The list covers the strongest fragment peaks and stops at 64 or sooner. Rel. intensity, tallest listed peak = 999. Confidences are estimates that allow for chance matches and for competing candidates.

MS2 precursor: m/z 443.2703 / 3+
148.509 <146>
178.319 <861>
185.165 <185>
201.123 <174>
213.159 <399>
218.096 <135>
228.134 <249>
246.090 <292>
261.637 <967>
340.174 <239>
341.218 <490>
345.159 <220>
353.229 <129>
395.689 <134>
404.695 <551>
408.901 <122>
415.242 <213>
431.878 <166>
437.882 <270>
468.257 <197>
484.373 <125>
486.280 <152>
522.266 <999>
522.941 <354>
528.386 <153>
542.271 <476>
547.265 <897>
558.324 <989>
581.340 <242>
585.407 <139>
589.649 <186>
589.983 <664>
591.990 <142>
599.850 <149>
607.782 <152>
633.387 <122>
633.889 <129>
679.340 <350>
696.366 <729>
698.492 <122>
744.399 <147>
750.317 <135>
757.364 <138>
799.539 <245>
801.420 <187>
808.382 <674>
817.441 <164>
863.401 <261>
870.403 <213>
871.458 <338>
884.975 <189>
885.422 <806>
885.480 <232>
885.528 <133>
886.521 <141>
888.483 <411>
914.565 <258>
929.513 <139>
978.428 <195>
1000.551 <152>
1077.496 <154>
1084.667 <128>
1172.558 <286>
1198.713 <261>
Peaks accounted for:
  817.441 y8
  558.324 y11++
  415.242 z4
  744.399 z7
  801.420 z8
  929.513 z9
  1000.551 z10
  213.159 b2
  528.386 c5
  585.407 c6
  698.492 c7
  799.539 c8
  914.565 c9
  1084.667 c11
  1198.713 c12
  185.165 a2
ID: LVVAKGLTDAVNK (99%)
Modified residues: none | Monoisotopic mass: 1326.7871 Da | Residues the ladder does not order: L1-V2, A10-V11

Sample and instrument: enzyme=trypsin. Fragmentation used: EThcD.